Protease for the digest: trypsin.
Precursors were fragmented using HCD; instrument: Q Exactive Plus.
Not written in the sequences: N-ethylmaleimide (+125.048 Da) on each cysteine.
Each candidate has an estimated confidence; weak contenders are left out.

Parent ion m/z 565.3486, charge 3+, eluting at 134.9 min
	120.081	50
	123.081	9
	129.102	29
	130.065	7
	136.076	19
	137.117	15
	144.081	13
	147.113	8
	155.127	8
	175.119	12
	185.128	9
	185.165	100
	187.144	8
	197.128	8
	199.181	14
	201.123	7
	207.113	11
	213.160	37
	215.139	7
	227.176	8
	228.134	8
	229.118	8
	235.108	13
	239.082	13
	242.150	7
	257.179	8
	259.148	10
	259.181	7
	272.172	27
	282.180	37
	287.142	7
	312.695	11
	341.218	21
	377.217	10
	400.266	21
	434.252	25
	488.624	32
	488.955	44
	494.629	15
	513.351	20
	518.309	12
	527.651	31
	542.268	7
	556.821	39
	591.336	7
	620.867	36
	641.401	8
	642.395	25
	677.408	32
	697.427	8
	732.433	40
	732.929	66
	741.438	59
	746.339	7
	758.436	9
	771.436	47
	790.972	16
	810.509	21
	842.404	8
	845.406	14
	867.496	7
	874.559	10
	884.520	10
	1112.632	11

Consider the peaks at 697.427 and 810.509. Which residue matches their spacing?
It works out to 113.082, which fits leucine or isoleucine (L/I) (residue mass 113.084).

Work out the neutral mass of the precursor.
It comes to 1693.024 Da, via (m/z − 1.00728) × 3.

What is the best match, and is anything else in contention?
LVQLKDLIEELKPR (confidence 99%)

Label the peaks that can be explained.
175.119 → y1
272.172 → y2
400.266 → y3
513.351 → y4
257.179 → y4^2+
642.395 → y5
771.436 → y6
884.520 → y7
1112.632 → y9
556.821 → y9^2+
620.867 → y10^2+
677.408 → y11^2+
741.438 → y12^2+
494.629 → y12^3+
790.972 → y13^2+
527.651 → y13^3+
213.160 → b2
341.218 → b3
697.427 → b6
810.509 → b7
312.695 → y5-H2O^2+
377.217 → y6-H2O^2+
867.496 → y7-NH3
434.252 → y7-NH3^2+
732.433 → y12-H2O^2+
732.929 → y12-NH3^2+
518.309 → b9-NH3^2+
185.165 → a2
199.181 → internal LI-CO
201.123 → internal DL-CO
227.176 → internal LI
228.134 → internal VQ
229.118 → internal DL
242.150 → internal QL